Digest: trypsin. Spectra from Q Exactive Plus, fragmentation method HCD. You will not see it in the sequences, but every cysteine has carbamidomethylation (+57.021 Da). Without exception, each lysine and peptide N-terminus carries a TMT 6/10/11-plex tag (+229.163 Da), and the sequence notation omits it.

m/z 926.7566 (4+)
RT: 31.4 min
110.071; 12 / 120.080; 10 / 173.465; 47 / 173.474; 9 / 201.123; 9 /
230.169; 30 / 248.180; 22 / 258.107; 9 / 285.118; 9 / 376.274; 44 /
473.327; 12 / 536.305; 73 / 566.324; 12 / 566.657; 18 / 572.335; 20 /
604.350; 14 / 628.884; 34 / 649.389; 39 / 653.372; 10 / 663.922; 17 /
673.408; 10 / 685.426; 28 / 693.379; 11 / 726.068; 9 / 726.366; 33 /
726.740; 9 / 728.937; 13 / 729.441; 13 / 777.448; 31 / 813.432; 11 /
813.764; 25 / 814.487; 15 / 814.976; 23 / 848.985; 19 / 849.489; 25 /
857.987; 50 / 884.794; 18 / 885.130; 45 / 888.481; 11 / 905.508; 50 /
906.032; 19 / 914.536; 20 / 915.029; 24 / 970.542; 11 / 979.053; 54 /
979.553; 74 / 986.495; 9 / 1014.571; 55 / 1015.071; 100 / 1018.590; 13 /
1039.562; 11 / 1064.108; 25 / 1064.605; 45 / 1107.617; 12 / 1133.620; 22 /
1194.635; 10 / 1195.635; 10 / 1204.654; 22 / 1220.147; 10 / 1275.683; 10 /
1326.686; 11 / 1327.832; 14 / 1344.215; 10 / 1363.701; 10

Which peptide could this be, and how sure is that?
AQKDELILSGNSLEAVSQSAADIQQICK
Match confidence: very high, 99%
Lower-ranked matches: none

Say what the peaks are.
int LS 201.123
tag ion 230.169
int AAD 258.107
y1 376.274
y2 536.305
b6^2 572.335
b7^2 628.884
y3 649.389
b8^2 685.426
b9^2 728.937
b9^2+i 729.441
y4 777.448
b12-18^2 848.985
b12-18^2+i 849.489
b12^2 857.987
y5-17 888.481
y5 905.508
b13^2 914.536
b14-17^2 970.542
b14^2 979.053
b14^2+i 979.553
b15^2 1014.571
b15^2+i 1015.071
y6 1018.590
b16^2 1064.108
b16^2+i 1064.605
b17^2 1107.617
y7 1133.620
y8 1204.654
y9 1275.683

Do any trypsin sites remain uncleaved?
1 in total, after K3.

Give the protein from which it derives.
60S ribosomal protein l9-like protein (CTHT_0009740, G0S0E5, Chaetomium thermophilum), residues 178 to 205.

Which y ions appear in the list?
y1, y2, y3, y4, y5, y6, y7, y8 and y9.

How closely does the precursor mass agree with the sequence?
Referenced to the computed m/z of 926.7590, the error is -2.6 ppm.